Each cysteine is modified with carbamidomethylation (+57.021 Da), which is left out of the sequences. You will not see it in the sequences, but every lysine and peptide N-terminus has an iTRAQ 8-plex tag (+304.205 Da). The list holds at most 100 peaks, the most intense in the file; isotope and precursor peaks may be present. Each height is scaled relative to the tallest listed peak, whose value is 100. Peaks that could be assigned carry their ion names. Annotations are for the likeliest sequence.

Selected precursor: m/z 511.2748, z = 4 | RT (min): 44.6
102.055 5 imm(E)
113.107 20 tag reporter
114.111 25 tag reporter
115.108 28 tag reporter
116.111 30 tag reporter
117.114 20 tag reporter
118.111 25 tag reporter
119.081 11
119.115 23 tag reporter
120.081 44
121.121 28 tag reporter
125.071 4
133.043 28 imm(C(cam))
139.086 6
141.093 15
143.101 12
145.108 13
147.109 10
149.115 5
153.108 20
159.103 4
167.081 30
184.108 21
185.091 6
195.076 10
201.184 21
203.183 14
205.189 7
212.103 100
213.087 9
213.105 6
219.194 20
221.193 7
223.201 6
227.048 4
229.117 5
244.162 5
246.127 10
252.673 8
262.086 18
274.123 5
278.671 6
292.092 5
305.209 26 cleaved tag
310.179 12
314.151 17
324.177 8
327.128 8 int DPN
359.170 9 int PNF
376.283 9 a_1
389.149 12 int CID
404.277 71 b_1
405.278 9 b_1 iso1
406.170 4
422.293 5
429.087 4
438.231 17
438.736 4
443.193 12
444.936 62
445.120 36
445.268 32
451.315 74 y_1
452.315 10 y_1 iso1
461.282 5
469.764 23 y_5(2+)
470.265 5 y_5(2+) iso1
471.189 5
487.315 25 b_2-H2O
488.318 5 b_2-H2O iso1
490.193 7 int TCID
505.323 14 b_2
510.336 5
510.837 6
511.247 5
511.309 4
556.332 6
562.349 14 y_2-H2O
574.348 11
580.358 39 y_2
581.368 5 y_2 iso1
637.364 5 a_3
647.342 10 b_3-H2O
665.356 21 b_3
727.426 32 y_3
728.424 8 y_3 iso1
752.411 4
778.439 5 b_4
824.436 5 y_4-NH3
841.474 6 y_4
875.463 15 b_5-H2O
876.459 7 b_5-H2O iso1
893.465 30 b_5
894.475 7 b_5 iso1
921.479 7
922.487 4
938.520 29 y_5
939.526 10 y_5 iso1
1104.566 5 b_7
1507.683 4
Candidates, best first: {"VTCIDPNPNFEK": "confident"}
Calculated mass: 2041.0764 Da
Intensity explained: 51%
Bond coverage: 10 of 11
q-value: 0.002
Observed mass: 2041.070 Da
Order not shown by the fragments: P6-N7

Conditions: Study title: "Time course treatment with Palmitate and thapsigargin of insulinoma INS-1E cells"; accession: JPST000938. The sample under study is from Rattus rattus. Protein digestion was performed with trypsin. Instrument: LTQ Orbitrap Velos; fragmentation: HCD.